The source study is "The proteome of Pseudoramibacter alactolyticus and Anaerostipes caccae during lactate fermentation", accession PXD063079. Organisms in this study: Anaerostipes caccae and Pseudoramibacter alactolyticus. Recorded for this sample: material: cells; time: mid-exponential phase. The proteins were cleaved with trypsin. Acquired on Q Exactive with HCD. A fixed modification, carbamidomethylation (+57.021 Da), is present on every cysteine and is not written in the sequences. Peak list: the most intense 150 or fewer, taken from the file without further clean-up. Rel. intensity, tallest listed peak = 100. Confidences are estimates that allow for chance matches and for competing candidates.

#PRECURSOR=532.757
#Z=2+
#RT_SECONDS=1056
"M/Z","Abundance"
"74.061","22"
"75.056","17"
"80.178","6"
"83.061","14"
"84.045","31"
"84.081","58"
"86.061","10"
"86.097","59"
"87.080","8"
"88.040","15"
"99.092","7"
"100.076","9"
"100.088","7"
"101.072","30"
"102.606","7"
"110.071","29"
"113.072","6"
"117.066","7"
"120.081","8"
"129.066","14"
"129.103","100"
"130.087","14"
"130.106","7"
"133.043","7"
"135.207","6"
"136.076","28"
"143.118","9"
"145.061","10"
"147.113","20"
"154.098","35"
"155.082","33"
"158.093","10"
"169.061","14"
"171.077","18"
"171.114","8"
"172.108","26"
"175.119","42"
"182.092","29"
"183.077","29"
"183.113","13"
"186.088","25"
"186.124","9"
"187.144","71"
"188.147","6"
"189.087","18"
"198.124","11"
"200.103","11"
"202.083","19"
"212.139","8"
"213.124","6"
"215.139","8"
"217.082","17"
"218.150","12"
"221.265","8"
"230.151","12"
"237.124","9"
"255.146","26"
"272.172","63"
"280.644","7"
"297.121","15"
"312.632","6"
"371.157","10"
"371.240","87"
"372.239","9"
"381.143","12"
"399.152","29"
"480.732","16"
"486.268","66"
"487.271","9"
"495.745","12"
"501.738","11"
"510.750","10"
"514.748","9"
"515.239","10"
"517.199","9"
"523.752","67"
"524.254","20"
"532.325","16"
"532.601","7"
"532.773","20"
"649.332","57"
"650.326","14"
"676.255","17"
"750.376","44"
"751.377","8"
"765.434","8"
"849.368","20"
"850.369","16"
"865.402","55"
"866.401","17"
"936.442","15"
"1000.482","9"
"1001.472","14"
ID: QADTYDVPR
Conf.: 99%
Elemental formula: C45H69N13O17
Monoisotopic mass: 1063.4934 Da
Protein match: Elongation factor G (fusA, B0MHE9)
Location: 119-127
Neutral mass: 1063.499 Da
Labelled peaks: T immonium 74.061, Q-NH3 immonium 84.045, D immonium 88.040, a1 101.072, Y immonium 136.076, y1-NH3 158.093, a2 172.108, y1 175.119, b2-H2O 182.092, b2-NH3 183.077, int(DT-CO) 189.087, b2 200.103, int(DT) 217.082, y2-NH3 255.146, y2 272.172, b3-H2O 297.121, y3 371.240, b4-NH3 399.152, y4 486.268, y4 13C 487.271, p-H2O++ 523.752, p-H2O++ 13C 524.254, y5 649.332, b6-H2O 676.255, y6 750.376, y6 13C 751.377, y7 865.402, y7 13C 866.401, y8 936.442